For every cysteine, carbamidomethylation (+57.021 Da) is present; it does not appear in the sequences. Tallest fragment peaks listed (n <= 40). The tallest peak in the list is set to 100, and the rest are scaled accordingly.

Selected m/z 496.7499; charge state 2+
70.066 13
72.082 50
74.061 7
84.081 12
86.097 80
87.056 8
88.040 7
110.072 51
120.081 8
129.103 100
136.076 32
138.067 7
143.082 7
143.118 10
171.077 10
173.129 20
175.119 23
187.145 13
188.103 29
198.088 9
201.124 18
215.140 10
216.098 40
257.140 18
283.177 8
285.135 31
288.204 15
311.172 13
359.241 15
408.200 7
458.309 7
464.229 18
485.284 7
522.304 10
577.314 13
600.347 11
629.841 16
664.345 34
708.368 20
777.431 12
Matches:
#1 HFAYGELR, fairly confident
PTMs: none
Molecular formula: C46H65N13O12
Error: -2.3 ppm
Matched intensity: 34%
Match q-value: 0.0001
Protein: Alpha-amylase (CNAG_03146, J9VPG5)
Position in protein: 462-469
Taxon: Cryptococcus neoformans
Neutral mass: 991.485 Da
Residues the ladder does not order: H1-F2, A3-E6
Identified fragments: 86.097 is immonium L/I, 110.072 is immonium H, 120.081 is immonium F, 136.076 is immonium Y, 175.119 is y1, 257.140 is a2, 285.135 is b2, 288.204 is y2, 708.368 is y6

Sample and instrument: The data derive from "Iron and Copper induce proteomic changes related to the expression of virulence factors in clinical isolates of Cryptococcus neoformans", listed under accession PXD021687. Sample organism: Cryptococcus neoformans VNI. The study asks how combined iron and copper exposure changes the cytoplasmic proteome of two clinical isolates of Cryptococcus neoformans var. grubii VNI with high and low pathogenicity. Each isolate was grown in minimal medium with or without 50 µM iron plus 500 µM copper, in four biological replicates, and the conditions were compared by label-free quantitative proteomics. Conditions of this sample: strain: clinical isolate 2807 (VNI); material: cytoplasmic protein extract of yeast cells; medium: minimal medium. The peptides come from proteins digested with trypsin. Source instrument: Q Exactive HF.